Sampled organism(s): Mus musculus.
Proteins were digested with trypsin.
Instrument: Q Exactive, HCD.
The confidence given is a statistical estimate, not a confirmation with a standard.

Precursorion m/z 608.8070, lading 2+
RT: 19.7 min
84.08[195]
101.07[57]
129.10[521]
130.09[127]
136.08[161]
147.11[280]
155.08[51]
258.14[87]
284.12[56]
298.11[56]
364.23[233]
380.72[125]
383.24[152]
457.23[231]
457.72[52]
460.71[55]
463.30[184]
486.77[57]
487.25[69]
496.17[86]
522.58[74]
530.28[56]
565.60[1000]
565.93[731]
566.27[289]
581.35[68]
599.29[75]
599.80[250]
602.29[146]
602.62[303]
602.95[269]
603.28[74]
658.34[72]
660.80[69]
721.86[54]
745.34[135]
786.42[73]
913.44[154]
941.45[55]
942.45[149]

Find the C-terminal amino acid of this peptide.
The residue is lysine (K).

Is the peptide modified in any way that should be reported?
No, none to report.

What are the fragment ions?
84.08,imm K-NH3
129.10,y1-H2O
130.09,y1-NH3
147.11,y1
258.14,y2-H2O
486.77,y9 2+
599.80,parent-H2O 2+
658.34,y6
745.34,b7
786.42,y7
941.45,b9

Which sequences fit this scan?
EDSVKGEPVEK
Assignment confidence: almost certain, 99%
Runners-up: -

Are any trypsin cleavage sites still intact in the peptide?
1, located after K5.

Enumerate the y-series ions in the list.
y1, y6, y7 and y9.

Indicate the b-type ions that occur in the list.
b7 and b9.